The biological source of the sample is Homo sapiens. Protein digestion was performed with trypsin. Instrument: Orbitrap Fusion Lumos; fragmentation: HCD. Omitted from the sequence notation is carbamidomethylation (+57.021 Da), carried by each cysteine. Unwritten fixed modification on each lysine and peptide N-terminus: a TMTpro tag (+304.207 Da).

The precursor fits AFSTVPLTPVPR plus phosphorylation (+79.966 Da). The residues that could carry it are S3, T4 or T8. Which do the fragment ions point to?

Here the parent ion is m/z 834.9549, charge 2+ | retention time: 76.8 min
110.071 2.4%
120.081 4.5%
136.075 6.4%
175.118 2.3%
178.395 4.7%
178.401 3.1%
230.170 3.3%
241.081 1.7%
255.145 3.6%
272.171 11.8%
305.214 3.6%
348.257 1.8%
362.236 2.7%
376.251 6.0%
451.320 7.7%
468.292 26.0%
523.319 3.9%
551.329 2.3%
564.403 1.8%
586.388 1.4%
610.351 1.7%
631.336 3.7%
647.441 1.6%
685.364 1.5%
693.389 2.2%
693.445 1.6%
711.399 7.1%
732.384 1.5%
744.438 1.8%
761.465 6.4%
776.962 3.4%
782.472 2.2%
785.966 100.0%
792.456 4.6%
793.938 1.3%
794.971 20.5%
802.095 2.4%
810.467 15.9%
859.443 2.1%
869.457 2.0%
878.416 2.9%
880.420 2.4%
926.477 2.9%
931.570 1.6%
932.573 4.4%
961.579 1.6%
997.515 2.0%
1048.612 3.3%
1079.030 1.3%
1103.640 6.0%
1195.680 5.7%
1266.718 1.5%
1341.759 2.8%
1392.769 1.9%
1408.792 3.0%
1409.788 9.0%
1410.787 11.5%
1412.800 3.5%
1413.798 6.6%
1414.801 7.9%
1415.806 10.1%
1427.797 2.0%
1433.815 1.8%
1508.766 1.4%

With the modification at T8, the peptide reads AFSTVPLT(+79.97)PVPR. Ion(s) b4 at 711.399, b5 at 810.467 and y7 at 859.443: match for T8, no match for T4. With the modification on T8 there is a fit to b4 at 711.399, b5 at 810.467 and y7 at 859.443; with it on S3 there is not.

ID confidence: confident, 99%
Ion assignments: 120.081 (Imm-F), 175.118 (y1), 255.145 (y2-NH3), 272.171 (y2), 305.214 (intact tag), 348.257 (a1), 376.251 (b1), 468.292 (y4), 523.319 (b2), 551.329 (y5-H3PO4), 610.351 (b3), 693.389 (b4-H2O), 711.399 (b4), 761.465 (y7-H3PO4), 782.472 (a5), 785.966 (p-H3PO4++), 792.456 (b5-H2O), 810.467 (b5), 859.443 (y7), 961.579 (y9-H3PO4), 1048.612 (y10-H3PO4), 1103.640 (b8-H3PO4), 1195.680 (y11-H3PO4)